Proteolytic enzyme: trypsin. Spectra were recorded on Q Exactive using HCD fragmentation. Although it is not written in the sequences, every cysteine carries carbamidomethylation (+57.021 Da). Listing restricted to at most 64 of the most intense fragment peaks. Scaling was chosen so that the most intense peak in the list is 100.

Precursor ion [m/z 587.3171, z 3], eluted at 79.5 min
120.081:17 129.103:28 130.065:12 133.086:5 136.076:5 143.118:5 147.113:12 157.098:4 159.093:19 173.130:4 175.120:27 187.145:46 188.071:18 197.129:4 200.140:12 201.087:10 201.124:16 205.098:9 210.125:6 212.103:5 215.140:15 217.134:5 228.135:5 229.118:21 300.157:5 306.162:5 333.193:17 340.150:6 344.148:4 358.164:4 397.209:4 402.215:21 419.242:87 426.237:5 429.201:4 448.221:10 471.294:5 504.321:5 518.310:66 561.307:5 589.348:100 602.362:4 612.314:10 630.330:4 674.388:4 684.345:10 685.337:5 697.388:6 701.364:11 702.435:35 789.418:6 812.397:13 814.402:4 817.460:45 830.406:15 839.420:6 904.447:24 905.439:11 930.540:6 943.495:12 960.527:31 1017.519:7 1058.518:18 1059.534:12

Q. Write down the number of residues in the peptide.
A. Residues: 15.

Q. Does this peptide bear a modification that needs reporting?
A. No reportable modification.

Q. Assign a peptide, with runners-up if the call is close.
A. {"WTQTLAELDLAVPFR": "99%"}

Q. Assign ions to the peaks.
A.
imm. F: 120.08
imm. W: 159.09
y1: 175.12
int TL-28: 187.15
int VP: 197.13
int AE: 201.09
int LD-28: 201.12
y3(2+): 210.13
int TL: 215.14
int LD: 229.12
int DLA: 300.16
int ELD-18: 340.15
int ELD: 358.16
y3-17: 402.22
y3: 419.24
int AELD: 429.20
y4: 518.31
y5: 589.35
b5-18: 612.31
b5: 630.33
b6: 701.36
y6: 702.44
b7-18: 812.40
y7: 817.46
b7: 830.41
y8: 930.54
b8: 943.50
b9: 1058.52
Apparently also in the isolation window: GVINDILDWK/2 at m/z 586.82, with y1 147.11, b2 157.10, y2 333.19, y3 448.22, y4 561.31, y5 674.39, y6 789.42